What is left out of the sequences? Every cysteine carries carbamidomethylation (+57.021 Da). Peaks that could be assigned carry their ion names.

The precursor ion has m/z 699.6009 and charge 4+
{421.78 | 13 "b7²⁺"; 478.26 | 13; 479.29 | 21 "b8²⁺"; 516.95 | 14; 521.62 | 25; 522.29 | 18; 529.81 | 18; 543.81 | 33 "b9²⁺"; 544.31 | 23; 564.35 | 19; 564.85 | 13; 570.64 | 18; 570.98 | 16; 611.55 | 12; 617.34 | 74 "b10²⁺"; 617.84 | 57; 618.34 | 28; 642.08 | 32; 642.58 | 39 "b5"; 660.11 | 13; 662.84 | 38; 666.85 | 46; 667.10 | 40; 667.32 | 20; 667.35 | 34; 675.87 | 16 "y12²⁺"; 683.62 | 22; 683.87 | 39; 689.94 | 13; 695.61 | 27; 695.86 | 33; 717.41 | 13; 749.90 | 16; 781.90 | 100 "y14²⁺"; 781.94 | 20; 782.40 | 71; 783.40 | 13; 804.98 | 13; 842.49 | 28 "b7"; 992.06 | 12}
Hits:
1. KLRFPAEDEFPDLSAHNNHM(+15.99)AKVL | highly likely
Precursor error: -4.1 ppm
Organism: Homo sapiens
Neutral mass: 2794.374 Da
Residues whose order the peaks leave open: K1-P5, A6-E7, P11-D12, L13-L24

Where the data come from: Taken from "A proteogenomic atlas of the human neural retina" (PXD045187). Biological source: Homo sapiens. Conditions of this sample: material: neural retina; clinical group: healthy (no visual impairment). The digestion used chymotrypsin. The instrument used was timsTOF Pro 2. Fragment masses are of low resolution, good to about 0.5 m/z.